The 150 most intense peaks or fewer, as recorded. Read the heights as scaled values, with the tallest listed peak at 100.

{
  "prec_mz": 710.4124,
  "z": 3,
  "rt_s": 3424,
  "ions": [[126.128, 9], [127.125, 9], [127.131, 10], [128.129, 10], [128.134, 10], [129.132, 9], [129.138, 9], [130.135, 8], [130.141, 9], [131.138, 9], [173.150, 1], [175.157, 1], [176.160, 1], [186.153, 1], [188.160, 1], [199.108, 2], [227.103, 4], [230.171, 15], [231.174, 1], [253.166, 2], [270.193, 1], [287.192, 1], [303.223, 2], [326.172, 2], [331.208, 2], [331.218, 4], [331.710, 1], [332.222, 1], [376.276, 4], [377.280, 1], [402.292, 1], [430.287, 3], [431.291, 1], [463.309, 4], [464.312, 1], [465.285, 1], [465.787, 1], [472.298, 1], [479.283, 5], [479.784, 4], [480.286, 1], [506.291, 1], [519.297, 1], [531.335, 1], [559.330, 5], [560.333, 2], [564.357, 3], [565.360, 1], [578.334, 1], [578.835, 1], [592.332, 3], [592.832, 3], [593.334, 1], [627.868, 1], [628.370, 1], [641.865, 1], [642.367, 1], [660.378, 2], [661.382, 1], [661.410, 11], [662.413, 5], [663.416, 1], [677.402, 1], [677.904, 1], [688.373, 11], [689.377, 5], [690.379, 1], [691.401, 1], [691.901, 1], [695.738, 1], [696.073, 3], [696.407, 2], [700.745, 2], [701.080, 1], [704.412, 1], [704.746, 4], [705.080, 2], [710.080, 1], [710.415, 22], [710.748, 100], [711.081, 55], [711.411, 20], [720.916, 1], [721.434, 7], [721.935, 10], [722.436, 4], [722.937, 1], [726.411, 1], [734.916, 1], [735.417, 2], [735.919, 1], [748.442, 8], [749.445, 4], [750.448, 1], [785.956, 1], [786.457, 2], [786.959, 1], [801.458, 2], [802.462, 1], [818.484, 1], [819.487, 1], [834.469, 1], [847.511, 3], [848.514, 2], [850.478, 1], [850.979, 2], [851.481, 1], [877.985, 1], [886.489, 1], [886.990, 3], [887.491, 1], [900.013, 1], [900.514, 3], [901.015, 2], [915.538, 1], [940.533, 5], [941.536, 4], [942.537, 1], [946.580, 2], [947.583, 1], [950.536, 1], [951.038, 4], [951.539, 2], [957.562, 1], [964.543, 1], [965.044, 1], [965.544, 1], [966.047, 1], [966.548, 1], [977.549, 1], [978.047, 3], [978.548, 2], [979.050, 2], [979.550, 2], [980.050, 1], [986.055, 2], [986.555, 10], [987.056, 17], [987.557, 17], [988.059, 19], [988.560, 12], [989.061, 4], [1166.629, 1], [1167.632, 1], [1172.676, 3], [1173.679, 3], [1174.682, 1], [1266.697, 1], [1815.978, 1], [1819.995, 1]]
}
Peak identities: 376.276 is y1 +K(+229.16) | 463.309 is y2 +S | 564.357 is y3 +T | 661.410 is y4 +P | 331.208 is y4++ | 748.442 is y5 +S | 847.511 is y6 +V | 946.580 is y7 +V | 1172.676 is y9 +PE | 721.434 is y11++ +LR | 785.956 is y12++ +E | 850.478 is y13++ +E | 900.013 is y14++ +V | 331.218 is b1 +(+229.16)-T | 430.287 is b2 +V | 559.330 is b3 +E | 688.373 is b4 +E | 801.458 is b5 +L | 957.562 is b6 +R | 479.283 is b6++ | 592.332 is b8++ +PE | 641.865 is b9++ +V | 691.401 is b10++ +V | 734.916 is b11++ +S | 465.285 is y7-NH3++ | 578.334 is y9-NH3++ | 940.533 is b6-NH3 | 519.297 is b7-NH3++ | 1166.629 is b8-NH3 | 303.223 is a1 | 402.292 is a2 | 531.335 is a3 | 660.378 is a4 | 704.412 is precursor-H2O+++ | 710.415 is precursor+++ | 199.108 is PT internal | 227.103 is PE internal | 270.193 is LR internal | 326.172 is PEV internal | 230.171 is cleaved tag | 126.128 is reporter | 127.125 is reporter | 127.131 is reporter | 128.129 is reporter | 128.134 is reporter | 129.132 is reporter | 129.138 is reporter | 130.135 is reporter | 130.141 is reporter | 131.138 is reporter | 231.174 is cleaved tag iso1 | 331.710 is y4++ iso1 | 332.222 is b1 iso1 | 377.280 is y1 iso1 | 431.291 is b2 iso1 | 464.312 is y2 iso1 | 465.787 is y7-NH3++ iso1 | 479.784 is b6++ iso1 | 480.286 is b6++ iso2 | 560.333 is b3 iso1 | 565.360 is y3 iso1 | 578.835 is y9-NH3++ iso1 | 592.832 is b8++ iso1 | 593.334 is b8++ iso2 | 642.367 is b9++ iso1 | 661.382 is a4 iso1 | 662.413 is y4 iso1 | 663.416 is y4 iso2 | 689.377 is b4 iso1 | 690.379 is b4 iso2 | 691.901 is b10++ iso1 | 721.935 is y11++ iso1 | 722.436 is y11++ iso2 | 722.937 is y11++ iso3 | 735.417 is b11++ iso1 | 735.919 is b11++ iso2 | 749.445 is y5 iso1 | 750.448 is y5 iso2 | 786.457 is y12++ iso1 | 786.959 is y12++ iso2 | 802.462 is b5 iso1 | 848.514 is y6 iso1 | 850.979 is y13++ iso1 | 851.481 is y13++ iso2 | 941.536 is b6-NH3 iso1 | 942.537 is b6-NH3 iso2 | 947.583 is y7 iso1 | 1167.632 is b8-NH3 iso1 | 1173.679 is y9 iso1 | 1174.682 is y9 iso2
Rank 1: (+229.16)-TVEELRPEVVSPTSK(+229.16)
P(correct): 99%
Modifications: a TMT 6/10/11-plex tag on the N-terminus and a TMT 6/10/11-plex tag on K15
Elemental formula: C88[13C]8H163N21[15N]2O30
Intensity explained: 49%
Cleavages seen: 13 of 14
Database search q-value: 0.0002
Protein match: Small ribosomal subunit protein RACK1 (Rack1, O18640)
Location: 267-281
Observed mass: 2128.215 Da
Residues whose order the peaks leave open: P7-E8

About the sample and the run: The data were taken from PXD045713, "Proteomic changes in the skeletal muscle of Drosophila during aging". Organism of origin: Drosophila melanogaster. The peptides result from digestion with trypsin. Fragmentation was carried out by HCD, with Orbitrap Fusion as the instrument.